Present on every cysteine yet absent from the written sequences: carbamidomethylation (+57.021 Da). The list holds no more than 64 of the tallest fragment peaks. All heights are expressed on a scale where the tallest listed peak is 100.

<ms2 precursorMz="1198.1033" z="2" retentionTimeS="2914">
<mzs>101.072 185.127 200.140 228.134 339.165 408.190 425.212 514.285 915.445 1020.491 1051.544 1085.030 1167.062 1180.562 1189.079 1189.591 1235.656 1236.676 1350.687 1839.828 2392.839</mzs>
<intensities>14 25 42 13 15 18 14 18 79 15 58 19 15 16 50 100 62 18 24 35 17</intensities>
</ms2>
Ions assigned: 1189.59 = parent-NH3^2; 915.45 = y8; 1235.66 = y11; 1051.54 = y9; 1189.08 = parent-H2O^2; 200.14 = a2; 185.13 = y1; 1350.69 = y12; 514.29 = y4; 1020.49 = y18^2; 339.17 = b3-NH3; 425.21 = b4-H2O; 101.07 = a1; 228.13 = b2
Best hit: QVQSLTCEVDALK(+8)GTNESLER(+10) 90%
PTMs: a heavy SILAC label on K13 and a heavy SILAC label on R21
Calculated monoisotopic mass: 2394.1816 Da
Share of listed intensity explained: 79%
Cleavages seen: 8 of 20
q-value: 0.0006
Order taken from the database: Q1-V2, S4-V9, A11-L12, G14-E17, S18-E20

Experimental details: Conditions of this sample: organism: Homo sapiens; hepatitis C virus; strain: Huh7.5; material: cell lysate streptavidin pull-down; extract: biotinylated proteins, streptavidin enrichment, in-gel trypsin digest. Cleavage enzyme: trypsin. The measurements used Q Exactive as the mass spectrometer and HCD for fragmentation.